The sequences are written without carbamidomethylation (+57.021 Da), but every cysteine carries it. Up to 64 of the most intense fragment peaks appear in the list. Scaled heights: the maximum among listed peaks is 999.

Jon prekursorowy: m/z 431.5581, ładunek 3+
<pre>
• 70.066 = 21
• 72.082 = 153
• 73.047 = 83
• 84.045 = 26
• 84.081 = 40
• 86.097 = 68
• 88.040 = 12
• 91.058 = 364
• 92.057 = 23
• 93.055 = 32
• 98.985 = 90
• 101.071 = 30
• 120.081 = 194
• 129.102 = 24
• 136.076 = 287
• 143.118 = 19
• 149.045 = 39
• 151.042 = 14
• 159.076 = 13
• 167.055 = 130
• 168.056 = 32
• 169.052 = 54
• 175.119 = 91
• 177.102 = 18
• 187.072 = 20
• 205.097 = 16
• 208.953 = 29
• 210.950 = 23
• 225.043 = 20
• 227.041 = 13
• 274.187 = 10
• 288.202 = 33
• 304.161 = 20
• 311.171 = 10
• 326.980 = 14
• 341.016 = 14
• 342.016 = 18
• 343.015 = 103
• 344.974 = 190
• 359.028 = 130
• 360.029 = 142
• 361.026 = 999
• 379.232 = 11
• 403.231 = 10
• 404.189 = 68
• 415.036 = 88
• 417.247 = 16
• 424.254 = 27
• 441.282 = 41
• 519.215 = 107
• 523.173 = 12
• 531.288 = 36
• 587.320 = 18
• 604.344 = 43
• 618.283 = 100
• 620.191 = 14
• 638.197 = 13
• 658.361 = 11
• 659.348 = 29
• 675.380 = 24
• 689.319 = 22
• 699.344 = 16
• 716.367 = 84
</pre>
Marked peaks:
y1 +R: 175.119
y3 +ND: 404.189
y4 +D: 519.215
y5 +V: 618.283
y6 +A: 689.319
b4: 441.282
b5 +Y: 604.344
b6 +A: 675.380
b4-NH3: 424.254
b5-NH3: 587.320
b6-NH3: 658.361
imm. V: 72.082
imm. Q-NH3: 84.045
imm. K-NH3: 84.081
imm. L/I: 86.097
imm. D: 88.040
imm. Q: 101.071
imm. Y: 136.076
ID: KALQYAVDNDR [99%]
Formula: C55H89N17O19
Precursor error: +0.3 ppm
Share of listed intensity explained: 26%
Bond coverage: 6 of 10
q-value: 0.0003
Neutral mass: 1291.652 Da
Order not shown by the fragments: K1-Q4, N9-D10

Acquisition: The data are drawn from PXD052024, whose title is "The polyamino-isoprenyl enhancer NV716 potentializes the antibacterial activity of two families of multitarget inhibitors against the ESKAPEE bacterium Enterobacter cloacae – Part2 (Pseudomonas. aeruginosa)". Organism: Pseudomonas aeruginosa BWHPSA046. Sample conditions: strain: PAO1; material: total cell lysate; extract: streptavidin enrichment of desthiobiotin-clicked proteins. Peptides were generated by digestion with trypsin. Acquisition instrument: Q Exactive Plus. Fragment m/z values are singly charged equivalents where a charge could be assigned, and as recorded otherwise.